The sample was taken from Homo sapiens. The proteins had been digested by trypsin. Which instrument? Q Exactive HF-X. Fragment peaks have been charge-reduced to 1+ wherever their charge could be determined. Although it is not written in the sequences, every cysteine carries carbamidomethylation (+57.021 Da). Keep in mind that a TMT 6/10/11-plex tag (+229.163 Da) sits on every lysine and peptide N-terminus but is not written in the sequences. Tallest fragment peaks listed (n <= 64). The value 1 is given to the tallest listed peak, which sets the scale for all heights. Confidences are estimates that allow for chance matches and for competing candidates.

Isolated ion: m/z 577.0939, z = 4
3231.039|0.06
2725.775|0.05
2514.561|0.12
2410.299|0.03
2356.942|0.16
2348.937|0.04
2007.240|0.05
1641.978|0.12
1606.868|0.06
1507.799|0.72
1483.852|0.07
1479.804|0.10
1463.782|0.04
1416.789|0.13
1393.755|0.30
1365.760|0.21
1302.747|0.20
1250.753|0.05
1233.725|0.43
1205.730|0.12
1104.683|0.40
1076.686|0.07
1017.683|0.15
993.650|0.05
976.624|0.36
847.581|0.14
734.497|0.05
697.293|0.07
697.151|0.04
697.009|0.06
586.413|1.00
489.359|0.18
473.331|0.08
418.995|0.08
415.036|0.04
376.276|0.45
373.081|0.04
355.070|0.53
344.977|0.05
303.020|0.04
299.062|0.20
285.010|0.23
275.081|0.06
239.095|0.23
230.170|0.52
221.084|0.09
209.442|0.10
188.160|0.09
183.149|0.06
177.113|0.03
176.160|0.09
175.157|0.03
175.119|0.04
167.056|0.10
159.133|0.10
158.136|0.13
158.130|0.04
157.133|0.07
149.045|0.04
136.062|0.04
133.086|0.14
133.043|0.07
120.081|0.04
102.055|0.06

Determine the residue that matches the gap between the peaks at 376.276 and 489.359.
Spacing 113.083 -> leucine or isoleucine (L/I), residue mass 113.084.

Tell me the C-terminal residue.
K, lysine.

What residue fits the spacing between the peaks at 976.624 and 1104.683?
Gap 128.059: glutamine (Q), residue mass 128.059.

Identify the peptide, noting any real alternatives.
KFLEQECNVLPLK (0.99)

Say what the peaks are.
586.413,y3
1507.799,b8
230.170,cleaved tag
376.276,y1
1233.725,b6
1104.683,b5
976.624,b4
1393.755,b7
1365.760,a7
489.359,y2
847.581,b3
1205.730,a6
1479.804,a8
1076.686,a5
133.043,imm(C(cam))
275.081,internal-CN
1606.868,b9
102.055,imm(E)
734.497,b2
120.081,imm(F)

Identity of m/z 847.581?
The peak at m/z 847.581 is b3: the first 3 residues (KFL), charge 1+.

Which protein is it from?
Pulmonary surfactant-associated protein B (SFTPB, P07988), residues 94 to 106.

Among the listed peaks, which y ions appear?
y1, y2 and y3.